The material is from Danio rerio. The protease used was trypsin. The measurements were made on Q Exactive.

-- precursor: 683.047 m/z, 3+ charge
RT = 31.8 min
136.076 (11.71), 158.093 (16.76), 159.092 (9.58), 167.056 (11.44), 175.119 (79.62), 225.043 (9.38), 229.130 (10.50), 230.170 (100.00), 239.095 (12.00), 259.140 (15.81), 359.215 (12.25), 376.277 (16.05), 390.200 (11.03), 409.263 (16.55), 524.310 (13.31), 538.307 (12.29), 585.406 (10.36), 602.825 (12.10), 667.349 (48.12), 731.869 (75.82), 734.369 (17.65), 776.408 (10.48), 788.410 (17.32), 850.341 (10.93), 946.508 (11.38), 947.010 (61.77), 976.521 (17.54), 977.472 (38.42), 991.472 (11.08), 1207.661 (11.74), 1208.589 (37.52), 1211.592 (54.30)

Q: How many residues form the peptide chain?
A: The peptide is 13 residues long.

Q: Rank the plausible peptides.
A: (tmt)-EK(tmt)ETEEEELILAR (99%)

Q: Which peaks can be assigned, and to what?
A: 158.09: y1-NH3, 175.12: y1, 229.13: y2-NH3, 230.17: tag ion, 359.22: b1, 538.31: b5++, 585.41: y5, 602.83: b6++, 667.35: b7++, 731.87: b8++, 788.41: b9++
Another precursor seems to contribute: (tmt)-C(cam)VTSGWGLTR, charge 2, m/z 683.36; its peaks: 734.37: b5, 776.41: y7, 976.52: y9, 977.47: b7